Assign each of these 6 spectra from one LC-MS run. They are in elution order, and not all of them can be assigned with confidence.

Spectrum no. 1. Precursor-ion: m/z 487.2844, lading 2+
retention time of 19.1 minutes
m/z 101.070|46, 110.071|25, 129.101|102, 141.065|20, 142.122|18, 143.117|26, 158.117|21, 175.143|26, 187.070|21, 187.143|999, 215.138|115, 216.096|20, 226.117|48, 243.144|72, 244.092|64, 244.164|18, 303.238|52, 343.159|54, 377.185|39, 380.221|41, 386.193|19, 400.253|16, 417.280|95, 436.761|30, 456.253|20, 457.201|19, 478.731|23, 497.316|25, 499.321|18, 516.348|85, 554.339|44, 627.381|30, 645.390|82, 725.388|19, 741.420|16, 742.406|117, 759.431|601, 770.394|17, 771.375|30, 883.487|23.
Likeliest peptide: TINEVNKK[Dimethyl] (confidence 0.50); or TINEVNK[Dimethyl]K (confidence 0.40)
These differ only in where the modification sits.
Protein: Two component transcriptional regulator, LuxR family (Fjoh_0036, A5FNZ8) | Organism: Flavobacterium johnsoniae
Peak labels, taking the likeliest candidate: 175.143 [y1], 303.238 [y2], 417.280 [y3], 516.348 [y4], 645.390 [y5], 759.431 [y6], 380.221 [y6²⁺], 436.761 [y7²⁺], 215.138 [b2], 158.117 [y1-NH3], 400.253 [y3-NH3], 499.321 [y4-NH3], 627.381 [y5-H2O], 741.420 [y6-H2O], 742.406 [y6-NH3], 187.143 [a2], 216.096 [int(NE-CO)], 243.144 [int(NK)], 244.092 [int(NE)], 343.159 [int(NEV)], 457.201 [int(NEVN)]

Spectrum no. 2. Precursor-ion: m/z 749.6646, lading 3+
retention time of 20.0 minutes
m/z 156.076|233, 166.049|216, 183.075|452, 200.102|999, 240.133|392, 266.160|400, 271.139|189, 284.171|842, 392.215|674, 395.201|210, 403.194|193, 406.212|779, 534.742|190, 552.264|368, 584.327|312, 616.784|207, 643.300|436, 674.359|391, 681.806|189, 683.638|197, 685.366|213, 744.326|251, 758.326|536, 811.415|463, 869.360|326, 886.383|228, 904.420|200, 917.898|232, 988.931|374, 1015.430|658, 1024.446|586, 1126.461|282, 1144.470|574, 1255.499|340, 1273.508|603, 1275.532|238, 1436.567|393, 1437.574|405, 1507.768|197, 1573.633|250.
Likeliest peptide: AQAK[Carbamidomethyl]FAHYEEEQDTEEHK (confidence 0.70); or something else (confidence 0.30)
Peak labels: 284.171 [y2], 643.300 [y5], 758.326 [y6], 886.383 [y7], 1015.430 [y8], 1144.470 [y9], 1273.508 [y10], 1436.567 [y11], 1573.633 [y12], 988.931 [y15²⁺], 1024.446 [y16²⁺], 200.102 [b2], 271.139 [b3], 674.359 [b6], 811.415 [b7], 406.212 [b7²⁺], 552.264 [b9²⁺], 616.784 [b10²⁺], 917.898 [b15²⁺], 266.160 [y2-H2O], 395.201 [y3-H2O], 869.360 [y7-NH3], 1126.461 [y9-H2O], 1255.499 [y10-H2O], 183.075 [b2-NH3], 1437.574 [y11 13C]

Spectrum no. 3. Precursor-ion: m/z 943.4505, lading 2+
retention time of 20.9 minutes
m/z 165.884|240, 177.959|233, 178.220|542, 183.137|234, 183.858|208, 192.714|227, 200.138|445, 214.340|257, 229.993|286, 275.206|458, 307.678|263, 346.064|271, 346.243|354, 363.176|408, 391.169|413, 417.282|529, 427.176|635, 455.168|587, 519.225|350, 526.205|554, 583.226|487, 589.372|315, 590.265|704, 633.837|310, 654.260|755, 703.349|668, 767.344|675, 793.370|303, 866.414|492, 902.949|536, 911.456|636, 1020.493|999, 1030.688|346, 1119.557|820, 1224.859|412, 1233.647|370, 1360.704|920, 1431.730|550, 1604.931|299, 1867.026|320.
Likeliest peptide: [Formyl]-TMGHAGAIVGGSDDTAAAKK (confidence 0.85); or something else (confidence 0.15)
Formula: C77H128N24O29S | Matched intensity: 50% | Protein: Succinate--CoA ligase [ADP-forming] subunit alpha (sucD, A5FFV4) | Organism: Flavobacterium johnsoniae
Peak labels: 275.206 [y2], 346.243 [y3], 417.282 [y4], 1020.493 [y11], 1119.557 [y12], 1360.704 [y15], 1431.730 [y16], 455.168 [b4], 526.205 [b5], 583.226 [b6], 654.260 [b7], 767.344 [b8], 866.414 [b9], 427.176 [a4], 200.138 [int(AK)]

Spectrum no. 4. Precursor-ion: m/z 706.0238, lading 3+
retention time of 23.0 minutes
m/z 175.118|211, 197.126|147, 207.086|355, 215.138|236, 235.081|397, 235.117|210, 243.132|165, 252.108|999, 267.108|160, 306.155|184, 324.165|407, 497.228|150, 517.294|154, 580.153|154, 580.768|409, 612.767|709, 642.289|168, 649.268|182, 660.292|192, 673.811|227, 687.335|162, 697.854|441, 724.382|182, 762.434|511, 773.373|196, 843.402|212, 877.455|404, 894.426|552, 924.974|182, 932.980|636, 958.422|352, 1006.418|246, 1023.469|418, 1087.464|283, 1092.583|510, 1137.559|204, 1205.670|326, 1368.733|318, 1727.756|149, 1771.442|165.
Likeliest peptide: unidentified

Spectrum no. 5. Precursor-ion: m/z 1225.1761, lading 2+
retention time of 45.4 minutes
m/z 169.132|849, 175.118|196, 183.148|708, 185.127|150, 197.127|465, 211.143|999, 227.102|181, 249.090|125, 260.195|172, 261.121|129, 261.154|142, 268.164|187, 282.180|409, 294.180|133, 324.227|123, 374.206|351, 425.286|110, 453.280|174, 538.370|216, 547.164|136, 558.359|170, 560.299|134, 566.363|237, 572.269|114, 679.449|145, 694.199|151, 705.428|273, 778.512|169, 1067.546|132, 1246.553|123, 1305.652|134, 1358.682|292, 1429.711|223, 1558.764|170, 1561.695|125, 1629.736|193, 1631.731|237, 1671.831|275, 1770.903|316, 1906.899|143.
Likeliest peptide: unknown

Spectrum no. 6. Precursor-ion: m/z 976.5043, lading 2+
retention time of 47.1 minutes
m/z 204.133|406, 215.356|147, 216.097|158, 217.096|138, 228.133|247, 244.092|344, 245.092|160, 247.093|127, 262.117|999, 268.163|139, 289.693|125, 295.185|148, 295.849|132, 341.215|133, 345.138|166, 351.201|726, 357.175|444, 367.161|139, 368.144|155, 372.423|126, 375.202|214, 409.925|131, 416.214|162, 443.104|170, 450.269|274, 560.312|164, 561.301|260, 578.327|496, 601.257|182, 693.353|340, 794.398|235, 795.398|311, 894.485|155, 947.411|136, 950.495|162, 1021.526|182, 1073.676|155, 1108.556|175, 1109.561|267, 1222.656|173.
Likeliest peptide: FNIENLLSAGVTN[Deamidated]QVFGK (confidence 0.98)
Formula: C88H138N22O28 | Matched intensity: 66% | Protein: Phosphoenolpyruvate carboxylase (Fjoh_2806, A5FG47) | Organism: Flavobacterium johnsoniae
Peak labels: 204.133 [y2], 351.201 [y3], 450.269 [y4], 578.327 [y5], 693.353 [y6], 794.398 [y7], 950.495 [y9], 1021.526 [y10], 1108.556 [y11], 262.117 [b2], 375.202 [b3], 561.301 [y5-NH3], 245.092 [b2-NH3], 601.257 [b5-NH3], 216.097 [int(SAG)], 228.133 [int(NI)], 244.092 [int(EN)], 341.215 [int(NLL)], 345.138 [int(TN[Deamidated]Q)], 357.175 [int(NIE)]

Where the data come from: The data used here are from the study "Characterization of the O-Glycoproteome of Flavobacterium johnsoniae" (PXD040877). Source organism: Flavobacterium johnsoniae UW101. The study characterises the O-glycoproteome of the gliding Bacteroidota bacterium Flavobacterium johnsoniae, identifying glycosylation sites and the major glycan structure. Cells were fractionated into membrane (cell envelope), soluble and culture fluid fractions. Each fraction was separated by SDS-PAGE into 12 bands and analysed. Proteolysis was carried out with trypsin. Instrument = Orbitrap Fusion Lumos.